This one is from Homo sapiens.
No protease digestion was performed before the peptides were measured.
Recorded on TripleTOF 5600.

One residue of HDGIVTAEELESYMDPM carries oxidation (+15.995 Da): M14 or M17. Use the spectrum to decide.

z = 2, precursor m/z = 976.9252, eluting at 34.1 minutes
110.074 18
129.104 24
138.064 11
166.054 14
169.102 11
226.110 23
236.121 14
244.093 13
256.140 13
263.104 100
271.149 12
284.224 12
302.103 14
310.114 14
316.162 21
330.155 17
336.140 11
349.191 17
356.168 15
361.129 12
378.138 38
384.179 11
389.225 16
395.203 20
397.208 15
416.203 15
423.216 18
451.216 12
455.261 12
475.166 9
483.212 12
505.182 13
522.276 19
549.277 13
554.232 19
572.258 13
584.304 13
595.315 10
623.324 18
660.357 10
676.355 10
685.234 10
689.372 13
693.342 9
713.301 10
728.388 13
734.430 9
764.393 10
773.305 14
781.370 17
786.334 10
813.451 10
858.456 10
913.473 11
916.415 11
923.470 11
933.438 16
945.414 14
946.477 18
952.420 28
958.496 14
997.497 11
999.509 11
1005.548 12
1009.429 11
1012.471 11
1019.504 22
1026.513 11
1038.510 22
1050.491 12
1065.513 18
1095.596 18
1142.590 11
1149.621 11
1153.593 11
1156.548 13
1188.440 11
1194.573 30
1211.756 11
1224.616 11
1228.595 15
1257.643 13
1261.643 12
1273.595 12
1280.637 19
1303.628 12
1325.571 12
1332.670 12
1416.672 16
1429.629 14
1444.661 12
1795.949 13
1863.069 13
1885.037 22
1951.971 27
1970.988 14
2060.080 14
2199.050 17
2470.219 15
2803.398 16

A fit to y1 at 166.054, y2 at 263.104 and y3 at 378.138 is obtained with M17 and not with M14. With the modification at M17, the peptide reads HDGIVTAEELESYMDPM[+15.9949].

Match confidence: high, 90%
Labelled peaks: 166.054: y1, 263.104: y2, 378.138: y3, 310.114: b3, 522.276: b5, 623.324: b6, 952.420: b9, 1065.513: b10, 1194.573: b11, 1444.661: b13, 676.355: b7-H2O, 595.315: a6, 1416.672: a13, 110.074: immonium H